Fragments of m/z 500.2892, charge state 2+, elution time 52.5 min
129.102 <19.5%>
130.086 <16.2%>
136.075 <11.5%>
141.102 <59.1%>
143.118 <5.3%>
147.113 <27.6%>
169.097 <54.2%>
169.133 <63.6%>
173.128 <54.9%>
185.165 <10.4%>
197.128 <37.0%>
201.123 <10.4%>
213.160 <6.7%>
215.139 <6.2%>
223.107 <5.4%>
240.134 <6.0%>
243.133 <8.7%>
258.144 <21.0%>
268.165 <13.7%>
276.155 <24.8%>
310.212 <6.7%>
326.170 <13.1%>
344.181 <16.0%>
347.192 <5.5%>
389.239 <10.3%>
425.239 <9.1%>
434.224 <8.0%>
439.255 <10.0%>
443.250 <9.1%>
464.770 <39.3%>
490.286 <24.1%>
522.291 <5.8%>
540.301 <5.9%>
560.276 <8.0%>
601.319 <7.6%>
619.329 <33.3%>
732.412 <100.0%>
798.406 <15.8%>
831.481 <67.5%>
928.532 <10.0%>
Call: APVIETIEK (very strong)
Theoretical neutral mass: 998.5648 Da
Intensity explained: 83%
Bonds covered: 8 of 8
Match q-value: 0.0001
Measured neutral mass: 998.564 Da
Residues the ladder does not order: none
Matched peaks:
129.102 <19.5%> <y1-H2O>
130.086 <16.2%> <y1-NH3>
136.075 <11.5%> <unassigned>
141.102 <59.1%> <a2>
143.118 <5.3%> <unassigned>
147.113 <27.6%> <y1>
169.097 <54.2%> <b2>
169.133 <63.6%> <internal PV-CO>
173.128 <54.9%> <unassigned>
185.165 <10.4%> <internal VI-CO>
197.128 <37.0%> <internal PV>
201.123 <10.4%> <unassigned>
213.160 <6.7%> <internal VI>
215.139 <6.2%> <internal TI>
223.107 <5.4%> <unassigned>
240.134 <6.0%> <unassigned>
243.133 <8.7%> <internal IE>
258.144 <21.0%> <y2-H2O>
268.165 <13.7%> <b3>
276.155 <24.8%> <y2>
310.212 <6.7%> <internal PVI>
326.170 <13.1%> <internal IET-H2O>
344.181 <16.0%> <internal IET>
347.192 <5.5%> <unassigned>
389.239 <10.3%> <y3>
425.239 <9.1%> <unassigned>
434.224 <8.0%> <unassigned>
439.255 <10.0%> <internal PVIE>
443.250 <9.1%> <internal VIET>
464.770 <39.3%> <y8^2+>
490.286 <24.1%> <y4>
522.291 <5.8%> <unassigned>
540.301 <5.9%> <internal PVIET>
560.276 <8.0%> <unassigned>
601.319 <7.6%> <y5-H2O>
619.329 <33.3%> <y5>
732.412 <100.0%> <y6>
798.406 <15.8%> <unassigned>
831.481 <67.5%> <y7>
928.532 <10.0%> <y8>

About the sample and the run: Taxonomy: Marchantia polymorpha. Digested with trypsin. The fragmentation method was HCD, and the measurements were made on Orbitrap Exploris 480.